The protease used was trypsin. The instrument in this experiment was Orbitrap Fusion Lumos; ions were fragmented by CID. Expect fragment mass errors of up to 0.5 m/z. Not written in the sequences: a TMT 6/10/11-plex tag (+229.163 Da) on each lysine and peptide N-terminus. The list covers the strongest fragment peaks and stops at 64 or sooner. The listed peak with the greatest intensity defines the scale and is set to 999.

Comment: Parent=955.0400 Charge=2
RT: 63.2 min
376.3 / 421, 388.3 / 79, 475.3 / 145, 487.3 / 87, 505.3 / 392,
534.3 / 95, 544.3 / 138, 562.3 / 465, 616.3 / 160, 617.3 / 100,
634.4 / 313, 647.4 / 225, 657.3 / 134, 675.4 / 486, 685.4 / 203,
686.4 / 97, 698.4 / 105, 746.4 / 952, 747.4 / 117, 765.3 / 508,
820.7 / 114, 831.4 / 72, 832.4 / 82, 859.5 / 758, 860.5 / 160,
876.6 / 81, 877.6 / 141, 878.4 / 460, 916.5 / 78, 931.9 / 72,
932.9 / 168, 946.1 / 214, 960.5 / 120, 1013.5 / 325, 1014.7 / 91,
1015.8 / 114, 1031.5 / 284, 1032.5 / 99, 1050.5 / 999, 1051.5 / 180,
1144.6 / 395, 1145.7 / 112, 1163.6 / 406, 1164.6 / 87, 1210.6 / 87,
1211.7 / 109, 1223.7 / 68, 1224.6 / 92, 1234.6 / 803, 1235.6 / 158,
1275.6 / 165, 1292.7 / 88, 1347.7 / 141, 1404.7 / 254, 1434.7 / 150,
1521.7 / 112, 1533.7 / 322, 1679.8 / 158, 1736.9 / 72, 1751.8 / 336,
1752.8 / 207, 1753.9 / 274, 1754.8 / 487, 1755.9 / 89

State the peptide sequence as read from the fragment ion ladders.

The neutral mass calculated from the precursor m/z 955.0400 and charge 2+ is 1908.065 Da.

y series, C-terminal end first, starting from the mass of water plus a proton (19.018):
y1 376.3: +357.3 = K(+229.16)
y2 505.3: +129.0 = E
y3 634.4: +129.1 = E
y4 765.3: +130.9 = M
y5 878.4: +113.1 = L/I
y7 1050.5: +172.1 = a gap (could be A + T, or D + G, in either order)
y8 1163.6: +113.1 = L/I
y9 1234.6: +71.0 = A
y10 1347.7: +113.1 = L/I
y11 1434.7: +87.0 = S
y12 1521.7: +87.0 = S
Remainder from the last y ion to MH+: 387.4 = a gap (could be A + S, or G + T, after taking off the terminal +229.16, in either order)

Reading the b ions from the N-terminus, with a proton (1.007) as the start:
b2 388.3: +387.3 = a gap (could be A + S, or G + T, after taking off the terminal +229.16, in either order)
b3 475.3: +87.0 = S
b4 562.3: +87.0 = S
b5 675.4: +113.1 = L/I
b6 746.4: +71.0 = A
b7 859.5: +113.1 = L/I
b8 960.5: +101.0 = T
b9 1031.5: +71.0 = A
b10 1144.6: +113.1 = L/I
b11 1275.6: +131.0 = M
b12 1404.7: +129.1 = E
b13 1533.7: +129.0 = E
Mass difference, last b ion to MH+ minus H2O: 357.4 = K(+229.16)

Partial sequence: <387.3>SSLALTALMEEK. L stands for leucine or isoleucine, which have the same mass.

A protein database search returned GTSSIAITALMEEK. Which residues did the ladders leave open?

Gap 387.3 -> [TMT6plex]-GT (387.232)
Total: 1908.064 Da calculated, 1908.065 Da from the precursor.

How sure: 99%
Ion assignments:
y7+	1050.5
b6+	746.4
y9+	1234.6
b7+	859.5
y4+	765.3
b5+	675.4
b4+	562.3
y5+	878.4
y1+	376.3
y8+	1163.6
b10+	1144.6
y2+	505.3
b9-H2O+	1013.5
b13+	1533.7
y3+	634.4
b9+	1031.5
b12+	1404.7
a5+	647.4
prec-H2O++	946.1
y7+ iso1	1051.5
b11+	1275.6
y3-H2O+	616.3
y9+ iso1	1235.6
y11+	1434.7
b3+	475.3
y10+	1347.7
b4-H2O+	544.3
b5-H2O+	657.3
b8+	960.5
y12+	1521.7
b10+ iso1	1145.7
a4+	534.3
b9-H2O+ iso1	1014.7
y8+ iso1	1164.6
y2-H2O+	487.3
b2+	388.3
a7+	831.4